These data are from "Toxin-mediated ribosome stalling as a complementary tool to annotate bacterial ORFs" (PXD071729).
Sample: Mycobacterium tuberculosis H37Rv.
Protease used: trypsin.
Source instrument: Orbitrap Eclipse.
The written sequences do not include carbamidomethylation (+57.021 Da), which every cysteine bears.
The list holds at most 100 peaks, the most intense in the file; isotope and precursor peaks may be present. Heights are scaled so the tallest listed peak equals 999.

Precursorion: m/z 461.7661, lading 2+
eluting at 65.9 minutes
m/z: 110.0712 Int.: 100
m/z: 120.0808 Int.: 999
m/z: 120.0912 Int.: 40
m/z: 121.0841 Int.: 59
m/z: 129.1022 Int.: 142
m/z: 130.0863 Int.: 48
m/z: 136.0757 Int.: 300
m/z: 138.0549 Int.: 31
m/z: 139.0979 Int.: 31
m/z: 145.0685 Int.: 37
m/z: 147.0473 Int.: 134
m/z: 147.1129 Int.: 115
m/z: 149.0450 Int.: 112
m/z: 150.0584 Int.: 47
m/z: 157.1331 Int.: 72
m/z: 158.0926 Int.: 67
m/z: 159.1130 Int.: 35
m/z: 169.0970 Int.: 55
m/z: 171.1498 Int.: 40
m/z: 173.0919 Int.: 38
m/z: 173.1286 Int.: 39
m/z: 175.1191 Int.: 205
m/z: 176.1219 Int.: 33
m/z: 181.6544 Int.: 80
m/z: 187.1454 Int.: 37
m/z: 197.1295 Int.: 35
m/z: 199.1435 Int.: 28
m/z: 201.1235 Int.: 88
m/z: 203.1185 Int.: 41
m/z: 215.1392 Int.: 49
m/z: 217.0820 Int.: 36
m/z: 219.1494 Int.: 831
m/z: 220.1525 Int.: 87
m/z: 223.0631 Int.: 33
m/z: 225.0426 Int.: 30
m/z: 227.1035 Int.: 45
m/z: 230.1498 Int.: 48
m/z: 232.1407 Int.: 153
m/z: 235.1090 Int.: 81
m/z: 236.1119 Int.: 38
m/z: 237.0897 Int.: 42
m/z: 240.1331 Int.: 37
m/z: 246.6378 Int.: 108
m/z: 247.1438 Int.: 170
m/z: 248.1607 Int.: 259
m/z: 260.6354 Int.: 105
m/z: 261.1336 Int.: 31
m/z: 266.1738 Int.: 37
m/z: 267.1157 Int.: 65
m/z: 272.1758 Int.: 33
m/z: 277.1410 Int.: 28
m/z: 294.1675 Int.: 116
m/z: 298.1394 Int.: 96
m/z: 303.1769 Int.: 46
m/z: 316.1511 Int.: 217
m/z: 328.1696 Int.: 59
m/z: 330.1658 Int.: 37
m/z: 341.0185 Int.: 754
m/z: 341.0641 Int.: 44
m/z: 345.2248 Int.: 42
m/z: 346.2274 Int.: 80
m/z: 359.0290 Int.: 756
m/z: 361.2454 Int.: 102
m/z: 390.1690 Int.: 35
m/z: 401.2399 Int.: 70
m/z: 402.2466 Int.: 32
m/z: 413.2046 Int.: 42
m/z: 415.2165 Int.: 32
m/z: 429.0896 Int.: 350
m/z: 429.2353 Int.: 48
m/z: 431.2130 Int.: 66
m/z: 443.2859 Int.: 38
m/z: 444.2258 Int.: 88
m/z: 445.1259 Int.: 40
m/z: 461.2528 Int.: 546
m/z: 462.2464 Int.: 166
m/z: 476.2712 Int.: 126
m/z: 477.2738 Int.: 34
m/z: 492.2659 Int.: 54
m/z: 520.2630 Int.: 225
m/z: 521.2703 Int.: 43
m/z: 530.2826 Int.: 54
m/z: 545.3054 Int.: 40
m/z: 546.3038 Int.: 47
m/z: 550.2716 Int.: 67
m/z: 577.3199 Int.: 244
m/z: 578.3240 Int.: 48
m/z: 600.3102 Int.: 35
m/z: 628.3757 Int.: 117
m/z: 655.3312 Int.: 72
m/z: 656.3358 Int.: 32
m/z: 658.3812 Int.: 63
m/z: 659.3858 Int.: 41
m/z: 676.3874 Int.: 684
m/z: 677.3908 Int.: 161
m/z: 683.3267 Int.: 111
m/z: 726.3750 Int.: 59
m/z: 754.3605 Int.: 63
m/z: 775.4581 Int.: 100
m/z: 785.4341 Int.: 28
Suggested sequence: FVVTDITK
Confidence in the match: 99%
Could also be: none in contention
Molecular formula: C43H71N9O13; Precursor error: +0.6 ppm; Backbone bonds with an ion: 7 of 7; Source protein: Phosphoribosyl isomerase A (priA, P9WMM5); Position in protein: 166-173; Species: Mycobacterium tuberculosis; Measured neutral mass: 921.518 Da; Residues whose order the peaks leave open: none
Peak assignments:
mz,ion
120.0808,immonium F
121.0841,immonium F 13C
129.1022,y1-H2O
130.0863,y1-NH3
147.1129,y1
219.1494,a2
220.1525,a2 13C
230.1498,y2-H2O
247.1438,b2
248.1607,y2
298.1394,int(VTD-H2O)
316.1511,int(VTD)
330.1658,int(TDI)
361.2454,y3
415.2165,int(VVTD)
429.2353,int(VTDI)
431.2130,int(TDIT)
476.2712,y4
477.2738,y4 13C
577.3199,y5
578.3240,y5 13C
658.3812,y6-H2O
659.3858,y6-H2O 13C
676.3874,y6
677.3908,y6 13C
775.4581,y7